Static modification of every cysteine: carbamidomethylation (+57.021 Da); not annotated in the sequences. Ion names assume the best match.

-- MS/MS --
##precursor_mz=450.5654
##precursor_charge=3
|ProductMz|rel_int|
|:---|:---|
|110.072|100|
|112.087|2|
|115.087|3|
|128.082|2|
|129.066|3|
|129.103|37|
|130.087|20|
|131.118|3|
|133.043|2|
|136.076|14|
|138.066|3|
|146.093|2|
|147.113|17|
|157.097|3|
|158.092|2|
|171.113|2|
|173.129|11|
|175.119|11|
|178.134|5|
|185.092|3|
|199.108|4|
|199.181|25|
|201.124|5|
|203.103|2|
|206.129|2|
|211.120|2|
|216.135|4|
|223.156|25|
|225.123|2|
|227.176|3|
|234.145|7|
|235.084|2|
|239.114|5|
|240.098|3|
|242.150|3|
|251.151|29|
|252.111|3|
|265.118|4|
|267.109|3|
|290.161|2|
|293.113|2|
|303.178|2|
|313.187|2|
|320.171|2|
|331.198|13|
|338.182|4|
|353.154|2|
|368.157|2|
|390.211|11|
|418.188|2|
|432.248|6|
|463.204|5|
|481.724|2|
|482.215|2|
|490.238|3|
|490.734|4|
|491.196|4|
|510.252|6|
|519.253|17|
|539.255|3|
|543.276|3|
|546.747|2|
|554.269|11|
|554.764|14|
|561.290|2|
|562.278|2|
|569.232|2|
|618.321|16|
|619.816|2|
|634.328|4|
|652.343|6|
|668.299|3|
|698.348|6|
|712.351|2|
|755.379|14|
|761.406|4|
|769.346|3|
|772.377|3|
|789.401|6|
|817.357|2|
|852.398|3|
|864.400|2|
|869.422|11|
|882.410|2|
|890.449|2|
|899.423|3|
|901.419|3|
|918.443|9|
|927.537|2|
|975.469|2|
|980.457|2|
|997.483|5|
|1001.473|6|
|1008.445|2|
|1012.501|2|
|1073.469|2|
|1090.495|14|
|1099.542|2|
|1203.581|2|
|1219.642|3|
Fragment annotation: immonium H (110.072), y1-18 (129.103), b2 (251.151), a2 (223.156), y1-17 (130.087), y1 (147.113), y3 (331.198), int(LS-28) (173.129), b8 (918.443), y2 (234.145), b9-18 (1001.473), y4 (432.248), b9^2 (510.252), b7 (789.401), b6 (652.343), y6 (698.348), int(LS) (201.124), int(HE-28) (239.114), a7 (761.406), int(TP) (199.108), b3 (338.182), b6-18 (634.328), y2-18 (216.135), int(NH) (252.111), y8 (899.423), int(PS) (185.092), b7-17 (772.377), int(HE) (267.109), y5-18 (543.276), y3-18^2 (157.097), b8-17 (901.419), int(TP-28) (171.113), a8 (890.449), y5 (561.290), y10 (1099.542), b11 (1203.581), int(HET) (368.157), y3-18 (313.187), y9 (1012.501), b3-18 (320.171)
Top candidate: HLSLSNHETPSK
Confidence: 99%
Calculated mass: 1348.6735 Da
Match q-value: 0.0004
Protein: SFRICE_000344 (LOC118277855, A0A2H1WPP5)
Protein's organism: Spodoptera frugiperda
Precursor neutral mass: 1348.674 Da
Stretches of unproven order: H1-L2, S5-N6

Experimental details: The study covers Spodoptera frugiperda and Trichoplusia ni. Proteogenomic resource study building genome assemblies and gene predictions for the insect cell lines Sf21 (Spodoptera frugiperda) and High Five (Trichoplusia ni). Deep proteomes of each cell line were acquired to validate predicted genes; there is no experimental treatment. enzyme=trypsin. The peak lists were processed by MaxQuant, which moves fragments of known charge to their 1+ m/z.